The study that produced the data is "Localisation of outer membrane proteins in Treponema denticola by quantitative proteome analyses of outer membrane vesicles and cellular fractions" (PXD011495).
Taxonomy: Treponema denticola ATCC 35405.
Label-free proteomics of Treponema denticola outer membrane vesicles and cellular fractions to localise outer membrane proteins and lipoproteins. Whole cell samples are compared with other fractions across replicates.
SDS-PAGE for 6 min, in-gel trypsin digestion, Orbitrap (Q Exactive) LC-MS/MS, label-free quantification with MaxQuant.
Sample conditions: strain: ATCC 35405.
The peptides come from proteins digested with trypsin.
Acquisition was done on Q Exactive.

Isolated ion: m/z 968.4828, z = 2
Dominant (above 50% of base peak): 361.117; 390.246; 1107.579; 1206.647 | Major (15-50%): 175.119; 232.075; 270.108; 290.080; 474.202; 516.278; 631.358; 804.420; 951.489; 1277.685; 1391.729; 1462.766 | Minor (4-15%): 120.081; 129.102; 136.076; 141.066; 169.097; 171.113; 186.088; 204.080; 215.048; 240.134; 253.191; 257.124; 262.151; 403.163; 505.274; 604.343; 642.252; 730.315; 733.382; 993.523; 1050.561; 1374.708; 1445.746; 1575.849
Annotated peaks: 175.119: y1 +R | 262.151: y2 +S | 390.246: y3 +K | 505.274: y4 +D | 604.343: y5 +V | 733.382: y6 +E | 804.420: y7 +A | 951.489: y8 +F | 1050.561: y9 +V | 1107.579: y10 +G | 1206.647: y11 +V | 1277.685: y12 +A | 1391.729: y13 +N | 1462.766: y14 +A | 1575.849: y15 +I | 232.075: b2 +AC(cam) | 361.117: b3 +E | 474.202: b4 +I | 730.315: b7 +ANA | 1374.708: y13-NH3 | 1445.746: y14-NH3 | 642.252: b6-NH3 | 204.080: a2 | 171.113: internal AV | 186.088: internal AN | 257.124: internal ANA | 290.080: internal C(cam)E | 403.163: internal C(cam)EI | 120.081: immonium F
Match: AC(cam)EIANAVGVFAEVDKSR [0.99]
PTMs: carbamidomethylation on C2
Calculated mass: 1934.9520 Da
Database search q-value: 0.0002
Species: Treponema denticola
Observed mass: 1934.951 Da
Order not fixed by the main ion series: A1-C2